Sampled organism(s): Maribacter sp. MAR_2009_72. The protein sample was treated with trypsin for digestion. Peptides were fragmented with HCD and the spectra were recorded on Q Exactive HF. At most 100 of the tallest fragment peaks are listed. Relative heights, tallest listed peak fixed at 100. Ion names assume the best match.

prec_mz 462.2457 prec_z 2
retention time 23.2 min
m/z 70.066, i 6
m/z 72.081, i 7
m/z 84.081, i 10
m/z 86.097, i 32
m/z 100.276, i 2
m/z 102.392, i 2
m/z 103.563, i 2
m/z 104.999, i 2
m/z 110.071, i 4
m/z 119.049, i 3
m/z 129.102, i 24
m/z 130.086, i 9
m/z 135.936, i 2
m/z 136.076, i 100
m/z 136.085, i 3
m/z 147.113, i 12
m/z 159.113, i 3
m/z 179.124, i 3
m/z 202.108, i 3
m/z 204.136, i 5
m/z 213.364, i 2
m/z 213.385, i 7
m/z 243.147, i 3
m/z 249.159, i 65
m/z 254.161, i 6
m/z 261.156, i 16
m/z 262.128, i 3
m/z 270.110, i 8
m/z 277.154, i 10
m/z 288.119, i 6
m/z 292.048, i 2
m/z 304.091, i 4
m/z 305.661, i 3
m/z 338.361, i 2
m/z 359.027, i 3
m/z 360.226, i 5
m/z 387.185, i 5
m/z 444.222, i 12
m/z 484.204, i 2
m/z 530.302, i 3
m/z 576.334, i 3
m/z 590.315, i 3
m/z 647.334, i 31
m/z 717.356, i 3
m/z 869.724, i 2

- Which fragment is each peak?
  147.113 (y(1)), 261.156 (y(2)), 360.226 (y(3)), 590.315 (y(5)), 647.334 (y(6)), 277.154 (b(2)), 129.102 (y(1)-H2O), 130.086 (y(1)-NH3), 243.147 (y(2)-H2O), 249.159 (a(2)), 270.110 (internal GTE-H2O), 288.119 (internal GTE), 387.185 (internal GTEV), 72.081 (Imm-V), 84.081 (Imm-K-NH3), 86.097 (Imm-L/I), 136.076 (Imm-Y)

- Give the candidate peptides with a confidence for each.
  YLGTEVNK [very high]

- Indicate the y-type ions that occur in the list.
  y1, y2, y3, y5 and y6.

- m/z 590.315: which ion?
  m/z 590.315 is identified as y(5), representing the last 5 residues (TEVNK), charge 1+.

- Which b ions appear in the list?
  b2.

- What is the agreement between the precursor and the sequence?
  Theoretical m/z 462.2453; mass error +0.9 ppm.